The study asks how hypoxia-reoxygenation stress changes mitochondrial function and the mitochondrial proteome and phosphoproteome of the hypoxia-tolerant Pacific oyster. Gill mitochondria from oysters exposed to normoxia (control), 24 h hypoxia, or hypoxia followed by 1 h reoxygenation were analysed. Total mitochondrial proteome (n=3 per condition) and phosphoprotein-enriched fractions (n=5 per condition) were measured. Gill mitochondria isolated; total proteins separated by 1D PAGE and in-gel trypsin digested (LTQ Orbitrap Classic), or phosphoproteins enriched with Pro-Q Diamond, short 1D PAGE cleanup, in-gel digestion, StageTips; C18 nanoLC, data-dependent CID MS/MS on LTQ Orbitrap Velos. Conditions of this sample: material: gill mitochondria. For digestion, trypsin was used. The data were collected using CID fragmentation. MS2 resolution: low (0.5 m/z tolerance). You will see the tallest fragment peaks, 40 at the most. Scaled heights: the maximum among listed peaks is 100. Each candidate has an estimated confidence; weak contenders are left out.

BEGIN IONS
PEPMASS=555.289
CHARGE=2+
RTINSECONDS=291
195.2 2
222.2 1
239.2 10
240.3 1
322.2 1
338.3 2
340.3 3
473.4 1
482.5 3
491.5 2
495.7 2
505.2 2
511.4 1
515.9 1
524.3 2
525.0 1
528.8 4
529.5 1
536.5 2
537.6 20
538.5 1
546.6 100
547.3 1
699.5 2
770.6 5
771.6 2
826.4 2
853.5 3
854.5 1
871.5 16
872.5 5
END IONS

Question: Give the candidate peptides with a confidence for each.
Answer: THTATSGVAHK
Estimated confidence: 99%

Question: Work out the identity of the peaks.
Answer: 699.5 -> y7 | 770.6 -> y8 | 871.5 -> y9 | 239.2 -> b2 | 340.3 -> b3 | 482.5 -> b10++ | 853.5 -> y9-H2O | 546.6 -> precursor-H2O++ | 771.6 -> y8 isotope | 872.5 -> y9 isotope

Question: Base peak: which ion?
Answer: The ion observed at m/z 546.6 is precursor-H2O++. It represents the whole peptide after loss of water.